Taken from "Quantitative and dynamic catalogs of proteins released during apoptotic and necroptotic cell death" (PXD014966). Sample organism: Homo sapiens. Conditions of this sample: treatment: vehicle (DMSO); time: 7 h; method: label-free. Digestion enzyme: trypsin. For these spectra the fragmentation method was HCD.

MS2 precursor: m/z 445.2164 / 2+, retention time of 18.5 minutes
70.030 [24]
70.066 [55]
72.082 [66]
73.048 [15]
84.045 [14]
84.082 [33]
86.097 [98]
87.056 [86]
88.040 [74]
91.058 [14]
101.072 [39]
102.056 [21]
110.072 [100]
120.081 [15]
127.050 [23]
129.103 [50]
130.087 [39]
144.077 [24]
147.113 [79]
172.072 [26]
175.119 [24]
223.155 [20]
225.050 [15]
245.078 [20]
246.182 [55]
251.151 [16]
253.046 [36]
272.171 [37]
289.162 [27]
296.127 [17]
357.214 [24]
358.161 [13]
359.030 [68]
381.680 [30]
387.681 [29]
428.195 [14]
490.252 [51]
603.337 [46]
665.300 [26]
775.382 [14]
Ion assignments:
  147.113 y1
  246.182 y2
  490.252 y4
  603.337 y5
  775.382 y7
  172.072 b2
  129.103 y1-H2O
  130.087 y1-NH3
  357.214 y3-H2O
  87.056 a1
  144.077 a2
  245.078 int DE
  358.161 int LDE
  72.082 immonium V
  84.045 immonium E-H2O
  84.082 immonium K-NH3
  86.097 immonium L/I
  88.040 immonium D
  102.056 immonium E
Sequence: NGDLDEVK (confidence 99%)
Modifications: none
Elemental formula: C36H60N10O16
Share of listed intensity explained: 56%
Protein match: Myotrophin (MTPN, P58546)
Observed mass: 888.418 Da
Residues whose order the peaks leave open: D5-E6